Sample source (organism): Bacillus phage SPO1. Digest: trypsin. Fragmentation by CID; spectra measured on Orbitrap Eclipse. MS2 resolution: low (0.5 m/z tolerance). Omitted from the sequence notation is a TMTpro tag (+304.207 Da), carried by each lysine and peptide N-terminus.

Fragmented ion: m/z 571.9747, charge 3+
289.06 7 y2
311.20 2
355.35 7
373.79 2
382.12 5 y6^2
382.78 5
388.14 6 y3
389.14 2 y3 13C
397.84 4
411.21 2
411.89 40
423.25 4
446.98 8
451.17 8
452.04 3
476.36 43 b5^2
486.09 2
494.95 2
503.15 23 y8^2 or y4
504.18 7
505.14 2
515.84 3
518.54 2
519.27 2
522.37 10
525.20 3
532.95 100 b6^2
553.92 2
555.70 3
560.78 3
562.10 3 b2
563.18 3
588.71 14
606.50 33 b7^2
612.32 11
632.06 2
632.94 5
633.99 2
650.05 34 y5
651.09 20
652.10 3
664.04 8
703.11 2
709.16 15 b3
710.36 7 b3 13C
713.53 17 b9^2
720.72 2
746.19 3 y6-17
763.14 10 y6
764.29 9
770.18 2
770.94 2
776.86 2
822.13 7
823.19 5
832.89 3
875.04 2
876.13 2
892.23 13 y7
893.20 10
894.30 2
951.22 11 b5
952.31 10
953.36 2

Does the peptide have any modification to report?
No, none to report.

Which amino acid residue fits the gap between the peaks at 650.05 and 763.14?
Here the gap is 113.09, a match for leucine or isoleucine (L/I) with its residue mass of 113.08.

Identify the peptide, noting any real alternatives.
EQFIEIFDVNR, almost certain, 99%

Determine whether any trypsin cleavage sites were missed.
Missed sites: 0.

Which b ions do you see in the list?
b2, b3, b5, b6, b7 and b9.

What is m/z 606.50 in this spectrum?
You are looking at b7^2 at m/z 606.50, which corresponds to the first 7 residues (EQFIEIF), charge 2+.